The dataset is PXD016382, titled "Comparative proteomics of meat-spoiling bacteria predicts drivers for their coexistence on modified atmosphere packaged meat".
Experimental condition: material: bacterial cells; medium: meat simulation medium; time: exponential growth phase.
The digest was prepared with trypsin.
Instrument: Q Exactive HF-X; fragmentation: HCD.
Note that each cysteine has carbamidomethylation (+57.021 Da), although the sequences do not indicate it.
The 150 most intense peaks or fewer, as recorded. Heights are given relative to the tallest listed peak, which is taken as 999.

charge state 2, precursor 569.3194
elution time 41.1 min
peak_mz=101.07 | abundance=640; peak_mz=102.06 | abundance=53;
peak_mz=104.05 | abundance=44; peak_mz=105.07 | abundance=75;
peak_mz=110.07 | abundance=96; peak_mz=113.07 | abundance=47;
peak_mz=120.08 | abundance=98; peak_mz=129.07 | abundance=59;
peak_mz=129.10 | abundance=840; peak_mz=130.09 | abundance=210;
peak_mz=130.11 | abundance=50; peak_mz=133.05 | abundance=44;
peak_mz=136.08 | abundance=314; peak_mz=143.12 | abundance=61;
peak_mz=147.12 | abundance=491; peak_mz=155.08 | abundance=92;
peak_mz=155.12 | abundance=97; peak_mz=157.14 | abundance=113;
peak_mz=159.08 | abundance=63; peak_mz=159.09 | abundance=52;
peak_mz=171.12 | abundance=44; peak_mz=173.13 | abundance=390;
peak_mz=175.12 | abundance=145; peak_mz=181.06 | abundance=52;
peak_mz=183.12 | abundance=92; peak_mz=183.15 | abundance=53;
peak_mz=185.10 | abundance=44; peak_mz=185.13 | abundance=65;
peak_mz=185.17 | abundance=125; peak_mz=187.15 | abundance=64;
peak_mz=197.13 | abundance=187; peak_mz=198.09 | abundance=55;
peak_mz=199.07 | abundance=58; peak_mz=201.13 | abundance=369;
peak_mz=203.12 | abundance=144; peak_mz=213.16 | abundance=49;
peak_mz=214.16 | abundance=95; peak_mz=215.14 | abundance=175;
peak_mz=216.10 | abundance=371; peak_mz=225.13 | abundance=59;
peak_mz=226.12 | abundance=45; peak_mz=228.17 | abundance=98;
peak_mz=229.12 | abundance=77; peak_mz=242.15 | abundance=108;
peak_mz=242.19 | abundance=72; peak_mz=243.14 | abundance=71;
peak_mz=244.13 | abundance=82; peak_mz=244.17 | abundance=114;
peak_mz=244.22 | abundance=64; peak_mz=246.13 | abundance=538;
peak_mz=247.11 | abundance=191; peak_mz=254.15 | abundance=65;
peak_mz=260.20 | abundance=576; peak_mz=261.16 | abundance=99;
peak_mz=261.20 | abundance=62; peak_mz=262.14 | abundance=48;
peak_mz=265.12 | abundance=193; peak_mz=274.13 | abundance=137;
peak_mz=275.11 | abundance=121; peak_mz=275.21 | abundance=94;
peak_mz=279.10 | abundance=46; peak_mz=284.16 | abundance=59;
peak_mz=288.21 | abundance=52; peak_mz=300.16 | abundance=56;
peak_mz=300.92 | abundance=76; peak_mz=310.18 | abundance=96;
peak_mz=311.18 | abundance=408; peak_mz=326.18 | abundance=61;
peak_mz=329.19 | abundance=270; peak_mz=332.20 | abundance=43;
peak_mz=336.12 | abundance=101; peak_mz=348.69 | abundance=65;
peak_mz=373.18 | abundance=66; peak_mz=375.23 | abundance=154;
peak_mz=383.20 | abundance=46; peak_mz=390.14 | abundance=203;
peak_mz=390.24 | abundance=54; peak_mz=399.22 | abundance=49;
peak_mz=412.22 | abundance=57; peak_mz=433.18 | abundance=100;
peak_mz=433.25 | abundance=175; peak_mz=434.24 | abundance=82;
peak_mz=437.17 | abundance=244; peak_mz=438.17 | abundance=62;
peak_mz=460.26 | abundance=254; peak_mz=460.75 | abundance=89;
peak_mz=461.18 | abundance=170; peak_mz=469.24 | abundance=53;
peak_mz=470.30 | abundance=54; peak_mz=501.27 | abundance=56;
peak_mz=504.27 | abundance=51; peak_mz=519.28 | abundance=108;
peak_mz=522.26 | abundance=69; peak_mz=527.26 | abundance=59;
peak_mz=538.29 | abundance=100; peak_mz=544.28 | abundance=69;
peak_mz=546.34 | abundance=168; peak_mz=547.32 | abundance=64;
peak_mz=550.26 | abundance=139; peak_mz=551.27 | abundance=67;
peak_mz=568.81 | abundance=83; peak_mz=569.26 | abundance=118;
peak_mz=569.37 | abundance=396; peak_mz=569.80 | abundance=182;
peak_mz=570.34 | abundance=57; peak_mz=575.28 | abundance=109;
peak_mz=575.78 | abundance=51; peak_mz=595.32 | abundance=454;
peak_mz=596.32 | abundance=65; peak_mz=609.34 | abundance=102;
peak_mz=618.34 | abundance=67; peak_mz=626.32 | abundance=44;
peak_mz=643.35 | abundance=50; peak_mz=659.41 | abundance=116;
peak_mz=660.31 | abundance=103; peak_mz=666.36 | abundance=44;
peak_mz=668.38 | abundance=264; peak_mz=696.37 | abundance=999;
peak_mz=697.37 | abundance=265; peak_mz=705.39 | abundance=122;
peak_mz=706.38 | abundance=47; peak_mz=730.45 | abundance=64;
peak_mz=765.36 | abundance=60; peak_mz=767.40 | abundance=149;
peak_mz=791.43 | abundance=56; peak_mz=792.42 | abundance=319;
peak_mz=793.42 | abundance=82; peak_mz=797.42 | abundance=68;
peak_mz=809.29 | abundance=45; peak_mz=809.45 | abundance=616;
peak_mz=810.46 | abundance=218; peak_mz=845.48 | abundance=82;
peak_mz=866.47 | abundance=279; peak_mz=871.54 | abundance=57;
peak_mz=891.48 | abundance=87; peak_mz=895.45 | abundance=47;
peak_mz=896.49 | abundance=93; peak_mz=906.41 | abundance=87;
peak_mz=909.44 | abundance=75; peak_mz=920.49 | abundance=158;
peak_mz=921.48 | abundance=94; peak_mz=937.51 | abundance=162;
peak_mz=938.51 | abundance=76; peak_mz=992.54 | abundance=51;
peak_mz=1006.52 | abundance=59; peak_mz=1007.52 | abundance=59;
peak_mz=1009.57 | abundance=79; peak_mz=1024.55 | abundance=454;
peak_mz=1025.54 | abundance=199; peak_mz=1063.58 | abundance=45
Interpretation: ISQITGYDIK
Confidence: 99%
Modified residues: none | Elemental formula: C51H84N12O17 | Calculated monoisotopic mass: 1136.6077 Da | Bonds covered: 9 of 9 | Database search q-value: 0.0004 | Species: Brochothrix thermosphacta | Measured neutral mass: 1136.624 Da
What each peak is: 101.07 Imm-Q, 129.10 y1-H2O, 130.09 y1-NH3, 130.11 y1-H2O M+1, 136.08 Imm-Y, 147.12 y1, 159.08 internal TG, 173.13 a2, 183.12 b2-H2O, 187.15 internal IT-CO, 197.13 internal IT-H2O, 198.09 internal SQ-H2O, 201.13 b2, 214.16 internal QI-CO, 215.14 internal IT, 216.10 internal SQ, 229.12 internal DI, 242.15 internal QI, 242.19 y2-H2O, 260.20 y2, 261.20 y2 M+1, 279.10 internal YD, 311.18 b3-H2O, 329.19 b3, 336.12 internal GYD, 348.69 y6(2+), 375.23 y3, 437.17 internal TGYD, 460.26 y8-H2O(2+), 460.75 y8-H2O(2+) M+1, 504.27 y9-NH3(2+), 538.29 y4, 595.32 y5, 596.32 y5 M+1, 696.37 y6, 697.37 y6 M+1, 791.43 y7-H2O, 792.42 y7-NH3, 793.42 y7-NH3 M+1, 809.45 y7, 810.46 y7 M+1, 920.49 y8-NH3, 921.48 y8-NH3 M+1, 937.51 y8, 938.51 y8 M+1, 1024.55 y9, 1025.54 y9 M+1
Apparently also in the isolation window: CIVTADYAVK [z=2] - 274.13 b2, 660.31 b6, 666.36 y6, 767.40 y7, 866.47 y8